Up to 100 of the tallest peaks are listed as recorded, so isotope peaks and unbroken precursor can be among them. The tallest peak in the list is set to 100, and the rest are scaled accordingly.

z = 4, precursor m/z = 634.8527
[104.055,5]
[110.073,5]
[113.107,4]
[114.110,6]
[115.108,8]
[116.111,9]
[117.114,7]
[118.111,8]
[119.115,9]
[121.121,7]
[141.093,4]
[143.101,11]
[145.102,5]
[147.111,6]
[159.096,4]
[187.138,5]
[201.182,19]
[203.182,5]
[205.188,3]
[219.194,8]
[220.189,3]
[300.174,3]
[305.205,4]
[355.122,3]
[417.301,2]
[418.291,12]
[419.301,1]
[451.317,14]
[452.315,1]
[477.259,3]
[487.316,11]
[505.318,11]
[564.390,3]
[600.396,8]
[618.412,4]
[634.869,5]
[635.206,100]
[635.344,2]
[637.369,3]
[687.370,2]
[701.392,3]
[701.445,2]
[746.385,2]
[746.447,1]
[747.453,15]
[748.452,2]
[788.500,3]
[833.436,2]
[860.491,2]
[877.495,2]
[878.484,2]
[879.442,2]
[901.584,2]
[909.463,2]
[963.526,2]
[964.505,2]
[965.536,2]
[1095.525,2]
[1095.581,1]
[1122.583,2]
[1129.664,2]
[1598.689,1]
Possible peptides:
* (itraq8)-ISIEMNGTLEDQLSHLK(itraq8) 0.99
Precursor error: -0.4 ppm
Intensity explained: 41%
Cleavages seen: 9 of 16
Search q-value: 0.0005
Source protein: Alpha-actinin-4 (ACTN4, O43707)
Residues: 675-691
Neutral mass: 2535.382 Da
Annotation:
451.317,y1+
788.500,y4+
901.584,y5+
637.369,y8++
418.291,b1+
505.318,b2+
618.412,b3+
747.453,b4+
878.484,b5+
487.316,b2-H2O+
600.396,b3-H2O+
860.491,b5-H2O+
104.055,imm M
110.073,imm H
113.107,tag reporter
114.110,tag reporter
115.108,tag reporter
116.111,tag reporter
117.114,tag reporter
118.111,tag reporter
119.115,tag reporter
121.121,tag reporter
748.452,b4+ iso1

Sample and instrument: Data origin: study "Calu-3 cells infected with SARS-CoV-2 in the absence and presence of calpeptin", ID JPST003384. Material from Homo sapiens was analysed. Sample details: strain: Calu-3; material: cells. Digest: trypsin. Analysis was carried out on TripleTOF 5600.